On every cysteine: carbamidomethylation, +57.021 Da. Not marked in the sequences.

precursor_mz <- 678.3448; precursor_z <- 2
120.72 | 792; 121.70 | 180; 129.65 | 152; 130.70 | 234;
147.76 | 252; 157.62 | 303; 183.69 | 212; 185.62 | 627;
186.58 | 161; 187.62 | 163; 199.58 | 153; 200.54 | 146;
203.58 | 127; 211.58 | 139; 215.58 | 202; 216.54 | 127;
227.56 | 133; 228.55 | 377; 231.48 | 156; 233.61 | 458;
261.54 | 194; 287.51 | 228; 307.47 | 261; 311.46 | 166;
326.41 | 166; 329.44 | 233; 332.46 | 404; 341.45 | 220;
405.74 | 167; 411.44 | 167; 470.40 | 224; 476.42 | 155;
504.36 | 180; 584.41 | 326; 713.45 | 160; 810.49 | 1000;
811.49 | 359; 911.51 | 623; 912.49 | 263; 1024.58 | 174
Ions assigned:
y3 +YCK	470.40
y4 +N	584.41
y5 +E	713.45
y6 +P	810.49
y6++	405.74
y7 +T	911.51
y8 +I	1024.58
b3 +LAF	332.46
y6 13C	811.49
y7 13C	912.49
Sequence: LAFITPENYCK - 0.99
Modified residues: only the fixed ones | Elemental formula: C62H94N14O18S | Calculated monoisotopic mass: 1354.6591 Da | Precursor error: +11.7 ppm | Share of listed intensity explained: 34% | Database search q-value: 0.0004 | Protein match: Uncharacterized protein (Tb09.160.3050, Q38F97) | Measured neutral mass: 1354.675 Da | Residues the ladder does not order: L1-F3, Y9-K11

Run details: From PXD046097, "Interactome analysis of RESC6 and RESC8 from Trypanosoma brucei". The specimen is from Trypanosoma brucei. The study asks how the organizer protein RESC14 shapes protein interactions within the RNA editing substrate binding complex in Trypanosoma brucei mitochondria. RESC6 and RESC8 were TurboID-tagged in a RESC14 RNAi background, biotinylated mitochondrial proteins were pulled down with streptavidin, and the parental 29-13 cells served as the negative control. Biotin labelling (100 µM, 20 min), mitochondrial isolation, streptavidin bead pulldown, SDS-aided on-bead precipitation and trypsin digestion; nano-LC on a 65 cm CSH C18 column, Orbitrap Fusion Lumos, DDA with HCD and ion trap MS2. Experimental condition: strain: procyclic form 29-13; material: mitochondrial extract; extract: streptavidin pulldown of biotinylated proteins; genotype: RESC8-TurboID, RESC14 RNAi. Digestion: trypsin. Instrument = Orbitrap Fusion Lumos; fragmentation = HCD. MS2 resolution: low (0.5 m/z tolerance).